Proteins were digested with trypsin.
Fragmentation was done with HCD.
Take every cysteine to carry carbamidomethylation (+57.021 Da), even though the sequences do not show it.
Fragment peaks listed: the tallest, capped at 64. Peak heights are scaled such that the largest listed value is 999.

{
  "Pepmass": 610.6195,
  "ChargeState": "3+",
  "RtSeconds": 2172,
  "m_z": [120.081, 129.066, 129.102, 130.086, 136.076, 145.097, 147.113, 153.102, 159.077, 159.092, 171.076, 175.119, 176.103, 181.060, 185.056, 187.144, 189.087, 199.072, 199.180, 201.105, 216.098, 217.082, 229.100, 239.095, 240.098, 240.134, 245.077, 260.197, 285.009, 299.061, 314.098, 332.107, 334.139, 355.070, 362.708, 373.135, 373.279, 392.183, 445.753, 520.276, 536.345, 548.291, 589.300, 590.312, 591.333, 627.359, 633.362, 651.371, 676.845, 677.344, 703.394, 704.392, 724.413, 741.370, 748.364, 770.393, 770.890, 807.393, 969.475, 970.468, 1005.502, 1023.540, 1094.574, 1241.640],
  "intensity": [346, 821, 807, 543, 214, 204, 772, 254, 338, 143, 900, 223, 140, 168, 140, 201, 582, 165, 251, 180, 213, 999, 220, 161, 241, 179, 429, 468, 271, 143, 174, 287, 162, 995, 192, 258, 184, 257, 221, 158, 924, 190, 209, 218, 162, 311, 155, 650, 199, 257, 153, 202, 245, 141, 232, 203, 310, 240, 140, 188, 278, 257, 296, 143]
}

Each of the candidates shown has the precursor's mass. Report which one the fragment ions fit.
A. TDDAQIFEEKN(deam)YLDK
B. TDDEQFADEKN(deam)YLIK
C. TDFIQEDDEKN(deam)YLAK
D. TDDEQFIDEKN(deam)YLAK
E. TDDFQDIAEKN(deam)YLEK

Answer: B (TDDEQFADEKN(deam)YLIK). Series b and y, matched ions: 4 for A, 12 for B, 3 for C, 6 for D and 4 for E.

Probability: 99%
Peak annotations:
217.082: b2
536.345: y4
129.102: y1-H2O
147.113: y1
651.371: y5
189.087: a2
130.086: y1-NH3
260.197: y2
245.077: DE internal
120.081: immonium F
1094.574: y9
332.107: b3
373.135: DEQ internal
392.183: N(deam)YL internal
1023.540: y8
677.344: y11-NH3^2 13C
807.393: y13^2
445.753: y7-H2O^2
136.076: immonium Y
187.144: y3^2
676.845: y11-NH3^2
373.279: y3
314.098: b3-H2O
199.072: b2-H2O
334.139: FAD internal
520.276: KN(deam)YL internal
1241.640: y10